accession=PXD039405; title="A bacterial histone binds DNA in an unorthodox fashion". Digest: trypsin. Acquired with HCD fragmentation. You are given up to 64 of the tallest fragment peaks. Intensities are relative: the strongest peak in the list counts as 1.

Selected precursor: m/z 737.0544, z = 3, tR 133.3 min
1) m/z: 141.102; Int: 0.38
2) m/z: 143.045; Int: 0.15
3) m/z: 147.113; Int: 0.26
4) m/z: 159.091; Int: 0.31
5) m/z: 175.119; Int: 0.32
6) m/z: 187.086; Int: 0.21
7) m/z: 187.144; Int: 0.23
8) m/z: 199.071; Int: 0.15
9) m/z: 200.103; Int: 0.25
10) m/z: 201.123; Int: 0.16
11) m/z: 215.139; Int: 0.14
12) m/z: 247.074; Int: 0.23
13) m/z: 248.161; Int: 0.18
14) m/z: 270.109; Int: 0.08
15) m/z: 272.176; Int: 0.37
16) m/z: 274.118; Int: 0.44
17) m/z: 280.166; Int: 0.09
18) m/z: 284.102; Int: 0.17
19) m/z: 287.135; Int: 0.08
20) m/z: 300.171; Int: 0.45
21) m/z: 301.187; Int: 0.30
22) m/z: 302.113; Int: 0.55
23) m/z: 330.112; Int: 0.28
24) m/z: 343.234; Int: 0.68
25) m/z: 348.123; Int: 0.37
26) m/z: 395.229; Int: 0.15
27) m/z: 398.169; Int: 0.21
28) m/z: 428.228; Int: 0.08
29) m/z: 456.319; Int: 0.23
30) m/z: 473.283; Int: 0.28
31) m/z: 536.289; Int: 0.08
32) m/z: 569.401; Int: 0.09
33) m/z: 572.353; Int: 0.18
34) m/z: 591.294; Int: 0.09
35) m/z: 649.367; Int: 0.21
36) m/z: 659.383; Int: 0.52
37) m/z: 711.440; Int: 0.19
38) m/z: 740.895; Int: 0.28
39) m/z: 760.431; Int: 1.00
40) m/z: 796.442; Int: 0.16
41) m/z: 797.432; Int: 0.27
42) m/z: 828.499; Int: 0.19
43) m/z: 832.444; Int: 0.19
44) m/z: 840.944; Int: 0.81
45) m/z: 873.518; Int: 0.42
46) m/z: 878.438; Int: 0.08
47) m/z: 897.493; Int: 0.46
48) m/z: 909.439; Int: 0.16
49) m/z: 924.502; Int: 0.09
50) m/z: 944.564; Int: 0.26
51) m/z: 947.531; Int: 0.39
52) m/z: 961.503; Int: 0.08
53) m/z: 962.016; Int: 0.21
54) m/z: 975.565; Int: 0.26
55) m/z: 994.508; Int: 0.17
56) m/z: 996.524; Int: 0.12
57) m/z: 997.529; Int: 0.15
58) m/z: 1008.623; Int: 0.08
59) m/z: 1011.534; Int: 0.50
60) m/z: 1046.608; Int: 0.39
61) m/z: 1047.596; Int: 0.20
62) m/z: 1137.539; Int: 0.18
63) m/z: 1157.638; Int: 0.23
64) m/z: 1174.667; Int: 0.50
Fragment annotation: y(1) = 175.119; y(4) = 473.283; y(5) = 572.353; y(6) = 659.383; y(7) = 760.431; y(8) = 873.518; y(9) = 944.564; y(14)(2+) = 740.895; y(15)(2+) = 797.432; y(16)(2+) = 840.944; y(17)(2+) = 897.493; y(18)(2+) = 961.503; b(11) = 1137.539; y(16)-NH3(2+) = 832.444; b(2)-H2O = 199.071; b(3)-H2O = 270.109; b(4)-H2O = 398.169; int SAQ = 287.135
Match: ESAQLSLGTIDQALTSVNAIR with a sodium ion in place of a proton (+21.982 Da); the site is not settled, probability 90%
Protein: Flagellin (fliC4, Q6H8R2); Protein positions: 185-205